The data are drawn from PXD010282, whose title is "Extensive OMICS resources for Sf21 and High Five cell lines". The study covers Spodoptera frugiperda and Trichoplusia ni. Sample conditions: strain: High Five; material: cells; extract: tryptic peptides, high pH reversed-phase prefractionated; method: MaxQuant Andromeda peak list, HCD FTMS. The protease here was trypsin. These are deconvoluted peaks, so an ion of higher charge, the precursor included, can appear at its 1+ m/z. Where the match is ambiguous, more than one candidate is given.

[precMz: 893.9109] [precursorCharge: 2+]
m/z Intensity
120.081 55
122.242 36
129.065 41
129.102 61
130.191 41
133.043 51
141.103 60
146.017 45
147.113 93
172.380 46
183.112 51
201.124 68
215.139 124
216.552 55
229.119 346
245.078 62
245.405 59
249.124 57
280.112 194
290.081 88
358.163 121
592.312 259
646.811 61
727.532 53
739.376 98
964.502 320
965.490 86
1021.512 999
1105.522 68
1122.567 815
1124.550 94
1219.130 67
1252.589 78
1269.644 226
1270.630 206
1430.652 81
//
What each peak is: {"y1 +K": 147.11, "y5": 592.31, "y6 +F": 739.38, "y8 +PQ": 964.50, "y9 +G": 1021.51, "y10 +T": 1122.57, "y11 +F": 1269.64, "b2 +LD": 229.12, "b3 +E": 358.16, "y1-H2O": 129.10, "y10-NH3": 1105.52, "y11-NH3": 1252.59, "a2": 201.12, "int(DE)": 245.08, "int(FT)": 249.12, "int(EC[Carbamidomethyl])": 290.08, "imm F": 120.08, "imm C(cam)": 133.04}
Putative peptide: LDEC[Carbamidomethyl]FTGPQFSNMLK, probability 0.99
Chemical formula: C78H119N19O25S2
Theoretical neutral mass: 1785.8066 Da
Explained intensity: 73%
Cleavages seen: 9 of 14
Stretches of unproven order: L1-D2, P8-Q9, S11-L14